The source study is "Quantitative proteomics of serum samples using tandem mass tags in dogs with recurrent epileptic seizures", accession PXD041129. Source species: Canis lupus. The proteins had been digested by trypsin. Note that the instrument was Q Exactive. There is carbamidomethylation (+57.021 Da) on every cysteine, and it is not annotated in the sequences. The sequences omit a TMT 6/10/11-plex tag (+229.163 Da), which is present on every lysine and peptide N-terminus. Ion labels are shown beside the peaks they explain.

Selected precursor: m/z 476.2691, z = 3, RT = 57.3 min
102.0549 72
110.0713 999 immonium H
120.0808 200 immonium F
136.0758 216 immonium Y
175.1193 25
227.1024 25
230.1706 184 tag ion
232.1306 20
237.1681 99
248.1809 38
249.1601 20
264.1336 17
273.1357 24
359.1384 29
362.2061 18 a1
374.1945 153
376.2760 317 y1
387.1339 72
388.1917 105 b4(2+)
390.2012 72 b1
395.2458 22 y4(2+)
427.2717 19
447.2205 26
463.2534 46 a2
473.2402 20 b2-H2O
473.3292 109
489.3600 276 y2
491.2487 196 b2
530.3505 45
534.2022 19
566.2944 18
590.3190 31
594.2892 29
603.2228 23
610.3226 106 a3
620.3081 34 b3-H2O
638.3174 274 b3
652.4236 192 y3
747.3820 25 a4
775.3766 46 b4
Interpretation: CTFHYLK [99%]
Elemental formula: C61[13C]8H105N13[15N]2O15S; Theoretical neutral mass: 1425.7844 Da; Precursor error: +0.7 ppm; Explained intensity: 79%; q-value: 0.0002; From protein: Complement factor H (CFH, A0A8C0S2A6); Neutral mass: 1425.785 Da